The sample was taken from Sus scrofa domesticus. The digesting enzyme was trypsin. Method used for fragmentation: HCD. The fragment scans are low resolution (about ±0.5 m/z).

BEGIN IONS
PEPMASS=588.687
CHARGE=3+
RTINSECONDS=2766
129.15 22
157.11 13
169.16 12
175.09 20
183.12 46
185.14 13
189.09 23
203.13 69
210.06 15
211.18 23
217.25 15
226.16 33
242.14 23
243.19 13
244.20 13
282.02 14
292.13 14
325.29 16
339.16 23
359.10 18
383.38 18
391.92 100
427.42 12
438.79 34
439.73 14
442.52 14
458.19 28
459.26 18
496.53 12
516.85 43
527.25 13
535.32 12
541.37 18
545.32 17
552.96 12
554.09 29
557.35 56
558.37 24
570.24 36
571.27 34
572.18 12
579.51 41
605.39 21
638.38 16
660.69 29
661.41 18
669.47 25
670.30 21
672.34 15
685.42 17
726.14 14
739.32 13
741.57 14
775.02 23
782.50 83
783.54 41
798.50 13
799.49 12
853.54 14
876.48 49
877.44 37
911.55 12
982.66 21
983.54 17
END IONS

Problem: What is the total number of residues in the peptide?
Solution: Peptide length = 16 residues.

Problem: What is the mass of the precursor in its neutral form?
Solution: Evaluating 3 × (m/z − 1.00728) gives 1763.039 Da.

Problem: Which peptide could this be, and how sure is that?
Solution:
1) LQAEKEVLAPQVVLAR	secure, 99%

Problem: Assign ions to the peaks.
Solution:
ion	m/z
y1-18 or b3^2	157.11
y1	175.09
b2	242.14
y3	359.10
y7^2	391.92
y8^2	427.42
y4	458.19
y5	557.35
y5 13C	558.37
b5	570.24
y6	685.42
y7	782.50
y7 13C	783.54
b7	798.50
y8	853.54
b8	911.55
b9	982.66

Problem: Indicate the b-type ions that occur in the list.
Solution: b2, b5, b7, b8 and b9.

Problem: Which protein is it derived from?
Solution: Alpha-mannosidase (MAN2B1, A0A8D1TJ83), residues 869 to 884; number of other genes with the same peptide: 12.

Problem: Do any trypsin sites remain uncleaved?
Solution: The number of missed sites is 1: after K5.

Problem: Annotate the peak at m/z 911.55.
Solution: The peak at m/z 911.55 belongs to b8, i.e. the first 8 residues (LQAEKEVL), charge 1+.